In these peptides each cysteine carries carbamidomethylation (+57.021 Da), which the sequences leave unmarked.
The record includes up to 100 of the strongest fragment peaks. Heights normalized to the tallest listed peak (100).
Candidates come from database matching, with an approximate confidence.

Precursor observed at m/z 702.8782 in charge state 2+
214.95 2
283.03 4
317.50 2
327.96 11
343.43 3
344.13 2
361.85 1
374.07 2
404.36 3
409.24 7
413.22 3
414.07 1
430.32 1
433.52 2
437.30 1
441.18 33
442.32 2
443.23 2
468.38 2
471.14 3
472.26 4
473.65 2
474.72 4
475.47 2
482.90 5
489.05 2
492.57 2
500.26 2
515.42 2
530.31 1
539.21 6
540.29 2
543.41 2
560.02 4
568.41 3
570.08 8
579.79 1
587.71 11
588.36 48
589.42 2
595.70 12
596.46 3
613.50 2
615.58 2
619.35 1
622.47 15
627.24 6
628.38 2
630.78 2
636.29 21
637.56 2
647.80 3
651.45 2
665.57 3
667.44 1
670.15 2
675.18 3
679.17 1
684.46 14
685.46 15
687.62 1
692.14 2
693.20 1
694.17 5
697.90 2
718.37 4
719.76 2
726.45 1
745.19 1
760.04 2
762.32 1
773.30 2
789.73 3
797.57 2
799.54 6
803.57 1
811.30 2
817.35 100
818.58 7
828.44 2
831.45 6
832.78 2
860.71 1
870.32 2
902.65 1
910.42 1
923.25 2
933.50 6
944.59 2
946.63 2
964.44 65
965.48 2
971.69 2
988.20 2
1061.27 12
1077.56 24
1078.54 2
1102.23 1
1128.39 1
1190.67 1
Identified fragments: 344.13 y3 +PID; 472.26 y4 +K; 817.35 y7 +PTM[+15.9949]; 409.24 y7 2+; 964.44 y8 +F; 482.90 y8 2+; 1077.56 y9 +L; 539.21 y9 2+; 595.70 y10 2+ +I; 327.96 b3 +DVI; 441.18 b4 +L; 588.36 b5 +F; 685.46 b6 +P; 933.50 b8 +TM[+15.9949]; 1061.27 b9 +K; 570.08 b5-H2O; 413.22 a4; 636.29 b11 2+ or y11-H2O 2+; 442.32 b4 isotope; 589.42 b5 isotope; 965.48 y8 isotope; 1078.54 y9 isotope
ID: DVILFPTM[+15.9949]KPID [0.50]; alternatively DVILFPTM[+15.9949]KPLD [0.50]
The sequence fits with Ile and with Leu.
Precursor neutral mass: 1403.742 Da

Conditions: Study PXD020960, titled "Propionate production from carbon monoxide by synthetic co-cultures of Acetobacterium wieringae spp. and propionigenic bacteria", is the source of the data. The study's record names Acetobacterium wieringae and Anaerotignum neopropionicum DSM 3847. Experimental condition: strain: Acetobacterium wieringae strain JM + Anaerotignum neopropionicum DSM 3847; material: cell pellet; treatment: carbon monoxide with 20 mM acetate; medium: basal medium with 1 mM formate, 0.1 g/L yeast extract, 20 mM acetate, CO/N2/CO2 (50:30:20) headspace; time: day 15; extract: SDS lysate, in-gel trypsin digest; fraction: gel slice 2. Digest: trypsin. Mass spectrometer LTQ Orbitrap, fragmentation CID. Fragment masses are of low resolution, good to about 0.5 m/z.